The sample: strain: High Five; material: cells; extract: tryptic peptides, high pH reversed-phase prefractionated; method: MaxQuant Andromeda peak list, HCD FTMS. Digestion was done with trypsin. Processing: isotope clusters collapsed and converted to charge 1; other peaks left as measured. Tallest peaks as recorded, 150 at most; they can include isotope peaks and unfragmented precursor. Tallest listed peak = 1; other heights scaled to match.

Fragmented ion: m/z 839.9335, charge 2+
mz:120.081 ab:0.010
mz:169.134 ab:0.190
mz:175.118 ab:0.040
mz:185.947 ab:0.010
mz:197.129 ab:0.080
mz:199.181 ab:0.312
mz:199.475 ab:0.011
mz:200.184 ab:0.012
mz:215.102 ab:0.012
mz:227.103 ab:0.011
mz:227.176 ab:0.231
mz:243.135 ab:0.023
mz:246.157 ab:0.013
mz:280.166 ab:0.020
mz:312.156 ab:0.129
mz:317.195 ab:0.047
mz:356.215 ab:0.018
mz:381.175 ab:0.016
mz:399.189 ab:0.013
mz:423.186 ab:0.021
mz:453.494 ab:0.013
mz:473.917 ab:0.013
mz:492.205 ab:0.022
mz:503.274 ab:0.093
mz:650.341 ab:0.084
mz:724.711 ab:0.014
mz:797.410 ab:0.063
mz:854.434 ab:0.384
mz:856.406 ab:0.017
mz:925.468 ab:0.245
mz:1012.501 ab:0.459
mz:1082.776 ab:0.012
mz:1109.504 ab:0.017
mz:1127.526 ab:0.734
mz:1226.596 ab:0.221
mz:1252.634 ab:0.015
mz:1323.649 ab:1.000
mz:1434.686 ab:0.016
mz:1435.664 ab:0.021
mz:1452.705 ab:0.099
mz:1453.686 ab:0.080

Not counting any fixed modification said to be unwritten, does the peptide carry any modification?
None.

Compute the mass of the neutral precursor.
Multiplying (m/z − 1.00728) by 2 gives a neutral mass of 1677.852 Da.

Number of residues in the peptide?
A total of 15 residues.

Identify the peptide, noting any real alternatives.
LLEPVDSAGFFWAAR
Conf.: 99%

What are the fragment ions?
immonium F 120.081, internal PV-CO 169.134, y1 175.118, internal PV 197.129, a2 199.181, a2 M+1 200.184, internal VD 215.102, internal EP 227.103, b2 227.176, internal LE 243.135, y2 246.157, internal PVD 312.156, y3 317.195, b3 356.215, internal PVDS 399.189, y4 503.274, y5 650.341, y6 797.410, y7 854.434, y8 925.468, y9 1012.501, y10 1127.526, y11 1226.596, y12 1323.649, y13-H2O 1434.686, y13-NH3 1435.664, y13 1452.705

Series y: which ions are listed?
y1, y2, y3, y4, y5, y6, y7, y8, y9, y10, y11, y12 and y13.

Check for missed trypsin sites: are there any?
No, none.